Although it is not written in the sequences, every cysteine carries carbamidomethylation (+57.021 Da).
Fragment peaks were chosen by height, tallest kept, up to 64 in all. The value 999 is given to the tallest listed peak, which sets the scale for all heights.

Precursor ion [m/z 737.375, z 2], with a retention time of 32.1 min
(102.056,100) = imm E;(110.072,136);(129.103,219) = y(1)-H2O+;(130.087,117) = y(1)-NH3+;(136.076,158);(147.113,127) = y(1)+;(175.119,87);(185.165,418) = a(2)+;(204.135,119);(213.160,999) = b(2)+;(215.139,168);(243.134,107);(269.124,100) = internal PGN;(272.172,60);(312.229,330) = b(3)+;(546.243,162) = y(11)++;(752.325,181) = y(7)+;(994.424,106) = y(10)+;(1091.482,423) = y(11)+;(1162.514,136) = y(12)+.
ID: VLVAPGNAGTACSEK (confidence 90%)
Modified residues: only the fixed ones | Matched intensity: 80% | Protein match: Trifunctional purine biosynthetic protein adenosine-3 (GART, F6UW37) | Order not shown by the fragments: V1-L2, G6-A8, G9-E14

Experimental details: This one is from Equus caballus. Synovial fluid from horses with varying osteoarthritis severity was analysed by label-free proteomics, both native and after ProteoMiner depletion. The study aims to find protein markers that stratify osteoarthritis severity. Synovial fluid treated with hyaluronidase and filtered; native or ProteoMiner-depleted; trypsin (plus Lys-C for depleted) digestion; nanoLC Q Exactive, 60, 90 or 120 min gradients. Conditions of this sample: material: synovial fluid; extract: ProteoMiner depleted. Peptides were produced with trypsin as the protease. Instrument = Q Exactive.